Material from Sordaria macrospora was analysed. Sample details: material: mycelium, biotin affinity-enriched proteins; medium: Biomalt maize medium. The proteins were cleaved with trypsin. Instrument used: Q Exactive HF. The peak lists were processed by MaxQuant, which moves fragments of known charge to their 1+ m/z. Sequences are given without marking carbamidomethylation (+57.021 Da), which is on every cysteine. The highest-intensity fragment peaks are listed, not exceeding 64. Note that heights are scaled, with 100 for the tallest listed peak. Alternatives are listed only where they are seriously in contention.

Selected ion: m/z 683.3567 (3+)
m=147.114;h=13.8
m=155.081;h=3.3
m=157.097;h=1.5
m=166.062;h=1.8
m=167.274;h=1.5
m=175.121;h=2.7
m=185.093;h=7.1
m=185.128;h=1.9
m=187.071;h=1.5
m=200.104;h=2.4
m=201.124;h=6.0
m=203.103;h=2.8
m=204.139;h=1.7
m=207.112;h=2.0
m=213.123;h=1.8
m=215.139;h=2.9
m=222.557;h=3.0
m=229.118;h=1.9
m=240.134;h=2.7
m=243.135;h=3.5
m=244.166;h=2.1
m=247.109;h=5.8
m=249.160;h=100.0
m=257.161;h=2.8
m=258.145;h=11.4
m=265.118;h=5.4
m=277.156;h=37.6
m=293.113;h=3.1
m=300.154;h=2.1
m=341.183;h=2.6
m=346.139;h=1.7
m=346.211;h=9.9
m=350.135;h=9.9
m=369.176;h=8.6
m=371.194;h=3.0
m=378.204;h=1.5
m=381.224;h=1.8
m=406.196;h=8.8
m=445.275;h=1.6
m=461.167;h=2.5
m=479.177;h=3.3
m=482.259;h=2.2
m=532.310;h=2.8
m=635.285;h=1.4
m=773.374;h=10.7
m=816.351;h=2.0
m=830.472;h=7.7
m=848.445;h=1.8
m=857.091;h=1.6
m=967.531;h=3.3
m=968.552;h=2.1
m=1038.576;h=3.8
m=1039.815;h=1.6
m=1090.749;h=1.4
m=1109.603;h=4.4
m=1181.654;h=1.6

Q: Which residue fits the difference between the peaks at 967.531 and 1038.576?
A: The spacing comes out at 71.045. That corresponds to alanine (A), residue mass 71.037.

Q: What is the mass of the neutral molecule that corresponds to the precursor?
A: 2047.048 Da [(m/z − 1.00728) × 3].

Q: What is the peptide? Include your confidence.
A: YLEYADIAAAHGQLSVAQK
Reliability: 90%

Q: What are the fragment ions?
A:
- 147.114: y1
- 185.128: int(IA)
- 187.071: int(AD)
- 200.104: int(AQ)
- 201.124: int(LS)
- 215.139: int(LE-CO)
- 229.118: int(DI)
- 243.135: int(LE)
- 249.160: a2
- 257.161: y2-H2O
- 258.145: y2-NH3
- 265.118: int(EY-CO)
- 277.156: b2
- 293.113: int(EY)
- 300.154: int(ADI)
- 346.211: y3
- 350.135: int(YAD)
- 371.194: int(ADIA)
- 378.204: a3
- 406.196: b3
- 445.275: y4
- 479.177: int(EYAD)
- 532.310: y5
- 830.472: y8
- 967.531: y9
- 1038.576: y10
- 1109.603: y11

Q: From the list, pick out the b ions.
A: b2 and b3.